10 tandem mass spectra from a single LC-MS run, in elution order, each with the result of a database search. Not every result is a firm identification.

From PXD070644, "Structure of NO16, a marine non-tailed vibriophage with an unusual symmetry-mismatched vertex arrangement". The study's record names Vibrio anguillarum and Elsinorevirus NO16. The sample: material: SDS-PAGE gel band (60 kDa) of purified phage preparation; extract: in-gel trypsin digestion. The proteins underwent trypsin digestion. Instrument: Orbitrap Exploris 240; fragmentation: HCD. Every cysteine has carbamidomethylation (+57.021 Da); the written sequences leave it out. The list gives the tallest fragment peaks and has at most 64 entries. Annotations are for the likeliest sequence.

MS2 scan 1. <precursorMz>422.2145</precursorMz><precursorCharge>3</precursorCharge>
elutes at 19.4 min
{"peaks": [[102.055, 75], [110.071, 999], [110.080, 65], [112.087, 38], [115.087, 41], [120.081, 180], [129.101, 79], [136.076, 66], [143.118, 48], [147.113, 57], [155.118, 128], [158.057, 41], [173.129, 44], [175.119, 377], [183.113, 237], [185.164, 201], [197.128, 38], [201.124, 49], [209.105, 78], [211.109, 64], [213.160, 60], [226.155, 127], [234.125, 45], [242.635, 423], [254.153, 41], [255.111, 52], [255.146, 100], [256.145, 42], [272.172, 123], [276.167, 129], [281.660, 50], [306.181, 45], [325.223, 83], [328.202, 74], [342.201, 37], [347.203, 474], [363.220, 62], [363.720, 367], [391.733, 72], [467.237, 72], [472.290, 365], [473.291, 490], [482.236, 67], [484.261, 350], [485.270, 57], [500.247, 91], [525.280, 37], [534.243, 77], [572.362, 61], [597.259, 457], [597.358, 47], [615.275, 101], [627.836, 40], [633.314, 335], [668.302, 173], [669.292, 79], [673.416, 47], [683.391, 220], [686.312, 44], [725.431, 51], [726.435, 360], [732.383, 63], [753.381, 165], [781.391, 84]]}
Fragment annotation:
102.055  Imm-E
110.071  Imm-H
112.087  Imm-R-NH3
175.119  y1
209.105  HA internal
234.125  y4-NH3²⁺
242.635  y4²⁺
255.111  b2-NH3
276.167  y2
347.203  y3
467.237  y4-NH3
482.236  b4-H2O
484.261  y4
500.247  b4
597.259  b5
597.358  y5
668.302  b6
781.391  b7
Interpretation: DRVED(-18.01)ALHATR
How sure: 70%
Also possible: DRVE(-18.01)DALHATR 15%

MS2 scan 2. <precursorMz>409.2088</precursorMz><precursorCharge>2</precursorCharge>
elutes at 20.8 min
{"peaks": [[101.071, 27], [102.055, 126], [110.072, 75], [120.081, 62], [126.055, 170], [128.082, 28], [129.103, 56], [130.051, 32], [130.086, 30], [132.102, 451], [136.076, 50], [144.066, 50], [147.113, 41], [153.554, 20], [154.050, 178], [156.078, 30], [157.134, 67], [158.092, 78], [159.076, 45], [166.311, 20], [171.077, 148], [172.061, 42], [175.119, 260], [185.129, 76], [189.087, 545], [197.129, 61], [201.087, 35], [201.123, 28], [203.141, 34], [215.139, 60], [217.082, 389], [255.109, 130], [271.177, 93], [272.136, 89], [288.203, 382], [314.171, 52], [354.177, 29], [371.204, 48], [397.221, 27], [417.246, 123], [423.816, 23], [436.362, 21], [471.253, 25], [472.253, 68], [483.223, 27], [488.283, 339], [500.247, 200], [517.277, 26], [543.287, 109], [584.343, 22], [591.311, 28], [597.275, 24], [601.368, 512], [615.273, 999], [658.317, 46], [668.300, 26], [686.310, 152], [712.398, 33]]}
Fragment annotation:
102.055  Imm-E
132.102  y1
185.129  y2-H2O
203.141  y2
255.109  b2-NH3
272.136  b2
354.177  b3-NH3
371.204  b3
472.253  a4
483.223  b4-NH3
500.247  b4
615.273  b5
658.317  a6
668.300  b6-H2O
686.310  b6
Interpretation: DRVEDAL
How sure: 90%
Also possible: nothing close
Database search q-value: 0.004; Stretches of unproven order: D1-R2

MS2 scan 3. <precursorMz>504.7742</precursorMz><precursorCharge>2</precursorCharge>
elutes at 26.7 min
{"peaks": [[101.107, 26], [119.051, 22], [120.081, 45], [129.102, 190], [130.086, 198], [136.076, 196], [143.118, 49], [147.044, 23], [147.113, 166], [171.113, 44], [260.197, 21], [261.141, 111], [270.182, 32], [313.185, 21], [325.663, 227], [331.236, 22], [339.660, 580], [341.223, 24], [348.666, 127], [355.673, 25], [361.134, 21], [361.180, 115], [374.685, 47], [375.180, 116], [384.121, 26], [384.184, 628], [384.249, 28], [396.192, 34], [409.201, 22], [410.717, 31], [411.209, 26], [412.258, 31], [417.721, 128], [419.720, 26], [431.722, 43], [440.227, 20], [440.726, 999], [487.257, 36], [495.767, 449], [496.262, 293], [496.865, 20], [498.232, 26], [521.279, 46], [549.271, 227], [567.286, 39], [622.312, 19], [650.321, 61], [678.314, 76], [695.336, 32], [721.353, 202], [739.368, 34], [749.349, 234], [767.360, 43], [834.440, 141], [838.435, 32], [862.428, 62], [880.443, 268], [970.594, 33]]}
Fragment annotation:
101.107  Imm-K
129.102  y1-H2O
130.086  y1-NH3
143.118  a2
147.113  y1
171.113  b2
260.197  y2
270.182  b3
325.663  y6-H2O²⁺
331.236  y3
341.223  b4
361.180  y7-H2O²⁺
410.717  y8-H2O²⁺
411.209  y8-NH3²⁺
412.258  b5
419.720  y8²⁺
495.767  parent-H2O²⁺
496.262  parent-NH3²⁺
498.232  y4
650.321  y6-H2O
678.314  b7
721.353  y7-H2O
739.368  y7
749.349  b8
834.440  a9
838.435  y8
862.428  b9
Interpretation: AVVAAVEALK plus a calcium ion in place of two protons (+37.947 Da), site not determined
How sure: 90%
Also possible: nothing close

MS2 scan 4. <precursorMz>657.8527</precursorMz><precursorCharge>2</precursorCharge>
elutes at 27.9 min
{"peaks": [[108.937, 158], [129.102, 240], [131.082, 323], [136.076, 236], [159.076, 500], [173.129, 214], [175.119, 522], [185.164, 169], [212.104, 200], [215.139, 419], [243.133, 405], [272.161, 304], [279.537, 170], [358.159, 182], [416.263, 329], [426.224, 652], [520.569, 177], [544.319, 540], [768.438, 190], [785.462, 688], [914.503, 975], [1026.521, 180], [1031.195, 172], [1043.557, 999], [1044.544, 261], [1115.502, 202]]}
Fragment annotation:
131.082  a2
159.076  b2
175.119  y1
215.139  LE-CO internal
243.133  LE internal
272.161  b3
416.263  y3
544.319  y4
768.438  y6-NH3
785.462  y6
914.503  y7
1026.521  y8-NH3
1043.557  y8
Interpretation: SALEEQLQQIR
How sure: 99%
Also possible: nothing close
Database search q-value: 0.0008; Stretches of unproven order: S1-A2, Q6-L7, Q9-I10

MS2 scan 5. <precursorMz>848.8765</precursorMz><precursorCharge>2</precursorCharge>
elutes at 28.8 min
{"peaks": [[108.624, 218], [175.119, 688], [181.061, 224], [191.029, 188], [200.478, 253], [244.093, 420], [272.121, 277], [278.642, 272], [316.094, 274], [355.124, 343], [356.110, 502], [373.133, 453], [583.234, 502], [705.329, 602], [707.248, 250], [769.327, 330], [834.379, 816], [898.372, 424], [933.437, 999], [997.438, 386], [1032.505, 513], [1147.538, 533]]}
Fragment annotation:
175.119  y1
244.093  b2
355.124  b3-H2O
356.110  b3-NH3
373.133  b3
583.234  b5-H2O
705.329  y6-CH4SO
769.327  y6
898.372  y7
933.437  y8-CH4SO
997.438  y8
1032.505  y9-CH4SO
1147.538  y10-CH4SO
Interpretation: QDELDVVEGM(+15.99)QFDR
How sure: 90%
Also possible: nothing close
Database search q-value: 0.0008; Stretches of unproven order: Q1-D2, L4-V6, G9-D13

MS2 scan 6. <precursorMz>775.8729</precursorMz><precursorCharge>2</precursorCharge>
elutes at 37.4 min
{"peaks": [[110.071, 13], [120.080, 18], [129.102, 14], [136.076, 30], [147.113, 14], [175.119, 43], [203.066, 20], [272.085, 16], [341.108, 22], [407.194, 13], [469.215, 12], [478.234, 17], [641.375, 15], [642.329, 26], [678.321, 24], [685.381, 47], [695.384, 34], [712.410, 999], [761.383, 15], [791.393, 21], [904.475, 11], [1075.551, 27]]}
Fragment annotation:
129.102  y1-H2O
147.113  y1
203.066  b2
272.085  b3-H2O
407.194  y3
478.234  y4
678.321  y6
791.393  y7
904.475  y8
1075.551  y10
Interpretation: SDSSVGNIIAEAMEK
How sure: 90%
Also possible: nothing close
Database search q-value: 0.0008; Stretches of unproven order: S1-D2, S3-V5, G6-N7, A10-E11, M13-E14

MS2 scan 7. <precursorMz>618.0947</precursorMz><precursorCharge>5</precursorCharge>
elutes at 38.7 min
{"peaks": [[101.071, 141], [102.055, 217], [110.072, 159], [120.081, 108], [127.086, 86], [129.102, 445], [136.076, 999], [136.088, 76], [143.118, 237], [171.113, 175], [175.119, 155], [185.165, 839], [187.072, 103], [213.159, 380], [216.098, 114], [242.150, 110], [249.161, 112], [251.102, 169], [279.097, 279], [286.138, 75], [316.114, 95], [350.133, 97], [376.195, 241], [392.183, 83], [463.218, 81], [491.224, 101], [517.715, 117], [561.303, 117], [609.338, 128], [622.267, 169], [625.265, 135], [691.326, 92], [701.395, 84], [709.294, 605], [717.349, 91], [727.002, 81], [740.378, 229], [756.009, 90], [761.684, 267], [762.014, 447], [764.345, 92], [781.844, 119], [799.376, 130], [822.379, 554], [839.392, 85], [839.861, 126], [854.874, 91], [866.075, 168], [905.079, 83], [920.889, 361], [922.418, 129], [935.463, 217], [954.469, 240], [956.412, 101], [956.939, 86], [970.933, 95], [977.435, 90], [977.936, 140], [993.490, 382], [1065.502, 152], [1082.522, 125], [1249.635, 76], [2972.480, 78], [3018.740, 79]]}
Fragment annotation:
101.071  Imm-Q
102.055  Imm-E
110.072  Imm-H
136.076  Imm-Y
175.119  y1
185.165  a2
187.072  DA internal
213.159  b2
216.098  SQ internal
242.150  QI internal
251.102  YD-CO internal
279.097  YD internal
316.114  DAE internal
350.133  YDA internal
376.195  y3
392.183  LYD internal
463.218  LYDA internal
491.224  y4
622.267  y5
691.326  b6
709.294  y6
761.684  y20³⁺
762.014  y20³⁺ 13C
799.376  y21³⁺
822.379  y7
866.075  y23³⁺
935.463  y8
977.936  y17²⁺
1249.635  y11
Interpretation: VLYDAEISQIHQSVTDTNVILSMDNSR and a potassium ion in place of a proton (+37.956 Da), position not fixed by the fragments
How sure: 90%
Also possible: nothing close

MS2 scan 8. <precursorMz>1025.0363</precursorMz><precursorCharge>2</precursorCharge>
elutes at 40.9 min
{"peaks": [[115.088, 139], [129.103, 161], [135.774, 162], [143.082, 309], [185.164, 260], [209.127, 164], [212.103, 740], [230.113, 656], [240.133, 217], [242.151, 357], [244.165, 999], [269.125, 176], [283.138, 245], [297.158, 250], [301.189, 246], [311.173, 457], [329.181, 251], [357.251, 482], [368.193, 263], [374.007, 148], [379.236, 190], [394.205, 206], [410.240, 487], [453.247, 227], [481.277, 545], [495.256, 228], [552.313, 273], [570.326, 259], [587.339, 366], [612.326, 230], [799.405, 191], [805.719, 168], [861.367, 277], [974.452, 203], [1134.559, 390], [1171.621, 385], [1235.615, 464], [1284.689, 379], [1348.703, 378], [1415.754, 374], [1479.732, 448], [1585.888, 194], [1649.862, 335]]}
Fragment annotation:
115.088  a2
129.103  y1-H2O
143.082  b2
212.103  b3-H2O
230.113  b3
242.151  AGL internal
244.165  y2
301.189  a4
311.173  b4-H2O
329.181  b4
357.251  y3
552.313  b7-H2O
570.326  b7
587.339  y5
1134.559  y10
1171.621  y11-CH4SO
1235.615  y11
1348.703  y12
1479.732  y13
1649.862  y15
Interpretation: AASVAGLMITTEAM(+15.99)VTELPK
How sure: 99%
Also possible: nothing close
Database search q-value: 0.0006; Stretches of unproven order: G6-L7, T11-V15, T16-E17, P19-K20

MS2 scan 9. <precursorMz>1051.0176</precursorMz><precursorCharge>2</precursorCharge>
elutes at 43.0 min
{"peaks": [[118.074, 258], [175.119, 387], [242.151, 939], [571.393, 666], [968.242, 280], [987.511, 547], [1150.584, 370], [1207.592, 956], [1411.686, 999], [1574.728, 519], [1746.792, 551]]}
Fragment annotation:
175.119  y1
242.151  b3
571.393  y5
987.511  y9
1150.584  y10
1207.592  y11
1411.686  y13
1574.728  y14
1746.792  y16
Interpretation: GALLGDYGFGYGDEDVALLR
How sure: 90%
Also possible: nothing close
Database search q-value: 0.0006; Stretches of unproven order: G1-L3, G5-D6, G8-F9, G12-D15, V16-L19

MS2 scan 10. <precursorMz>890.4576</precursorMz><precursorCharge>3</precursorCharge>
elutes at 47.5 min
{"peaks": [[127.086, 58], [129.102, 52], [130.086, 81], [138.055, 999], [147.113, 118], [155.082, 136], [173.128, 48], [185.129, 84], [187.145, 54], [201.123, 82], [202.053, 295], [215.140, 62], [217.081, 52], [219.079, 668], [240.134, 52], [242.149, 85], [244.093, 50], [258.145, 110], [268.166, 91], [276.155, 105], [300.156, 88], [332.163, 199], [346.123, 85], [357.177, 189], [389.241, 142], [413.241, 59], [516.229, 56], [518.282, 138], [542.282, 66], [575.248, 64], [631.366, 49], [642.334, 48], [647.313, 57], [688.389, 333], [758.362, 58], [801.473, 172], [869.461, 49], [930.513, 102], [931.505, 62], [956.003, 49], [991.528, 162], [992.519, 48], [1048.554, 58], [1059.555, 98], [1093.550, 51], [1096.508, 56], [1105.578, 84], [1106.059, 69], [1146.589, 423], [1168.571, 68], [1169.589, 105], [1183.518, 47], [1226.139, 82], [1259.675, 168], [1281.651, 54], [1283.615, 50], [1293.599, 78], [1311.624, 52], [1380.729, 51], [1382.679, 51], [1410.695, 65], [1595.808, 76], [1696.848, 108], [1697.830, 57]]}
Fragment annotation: none made
Interpretation: unknown